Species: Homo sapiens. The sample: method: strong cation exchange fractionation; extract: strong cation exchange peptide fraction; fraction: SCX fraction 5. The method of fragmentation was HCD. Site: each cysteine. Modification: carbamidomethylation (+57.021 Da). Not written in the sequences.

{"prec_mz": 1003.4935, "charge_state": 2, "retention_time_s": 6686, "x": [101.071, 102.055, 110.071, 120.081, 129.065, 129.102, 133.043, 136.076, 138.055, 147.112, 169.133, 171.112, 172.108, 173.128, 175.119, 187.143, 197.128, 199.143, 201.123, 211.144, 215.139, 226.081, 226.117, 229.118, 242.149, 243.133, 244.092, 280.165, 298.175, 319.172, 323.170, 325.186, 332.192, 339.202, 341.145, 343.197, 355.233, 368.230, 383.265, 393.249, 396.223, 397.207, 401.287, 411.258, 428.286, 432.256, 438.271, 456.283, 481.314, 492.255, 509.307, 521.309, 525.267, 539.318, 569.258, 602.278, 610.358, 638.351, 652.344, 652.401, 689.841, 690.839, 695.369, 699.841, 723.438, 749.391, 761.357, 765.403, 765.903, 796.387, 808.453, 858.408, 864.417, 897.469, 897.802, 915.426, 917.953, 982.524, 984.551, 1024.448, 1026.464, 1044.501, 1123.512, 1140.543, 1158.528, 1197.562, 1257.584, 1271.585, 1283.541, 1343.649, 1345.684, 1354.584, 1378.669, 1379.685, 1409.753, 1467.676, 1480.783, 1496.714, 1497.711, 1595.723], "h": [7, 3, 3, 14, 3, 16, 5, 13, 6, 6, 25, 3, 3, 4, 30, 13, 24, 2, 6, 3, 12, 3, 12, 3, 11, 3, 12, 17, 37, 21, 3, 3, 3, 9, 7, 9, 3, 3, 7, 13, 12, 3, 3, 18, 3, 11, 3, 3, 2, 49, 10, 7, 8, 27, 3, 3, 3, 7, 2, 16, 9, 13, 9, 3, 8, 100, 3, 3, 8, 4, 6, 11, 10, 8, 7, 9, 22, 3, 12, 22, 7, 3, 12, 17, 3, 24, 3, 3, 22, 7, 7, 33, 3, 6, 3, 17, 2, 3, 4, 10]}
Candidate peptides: {"PVTLQLACVCDPGYIGSR": "99%"}
Modified residues: only the fixed ones
Formula: C86H140N24O27S2
Error: -1.8 ppm
Intensity explained: 57%
Cleavages seen: 14 of 17
Protein match: Laminin subunit beta-1 (LAMB1, P07942)
Protein positions: 937-954
Organism: Homo sapiens
Observed mass: 2004.972 Da
Stretches of unproven order: P1-V2, G13-Y14, G16-S17
Peaks accounted for: 175.119: y1 +R, 319.172: y3 +GS, 432.256: y4 +I, 652.344: y6 +GY, 749.391: y7 +P, 864.417: y8 +D, 1024.448: y9 +C, 1123.512: y10 +V, 1283.541: y11 +C, 1354.584: y12 +A, 1467.676: y13 +L, 1595.723: y14 +Q, 197.128: b2 +PV, 298.175: b3 +T, 411.258: b4 +L, 539.318: b5 +Q, 652.401: b6 +L, 723.438: b7 +A, 1257.584: b11, 280.165: b3-H2O, 393.249: b4-H2O, 521.309: b5-H2O, 169.133: a2, 383.265: a4, 171.112: internal IG, 173.128: internal VT-CO, 187.143: internal TL-CO, 201.123: internal VT, 215.139: internal TL, 242.149: internal LQ, 325.186: internal TLQ-H2O, 343.197: internal TLQ, 355.233: internal LQL, 456.283: internal TLQL, 101.071: Imm-Q, 133.043: Imm-C(cam), 136.076: Imm-Y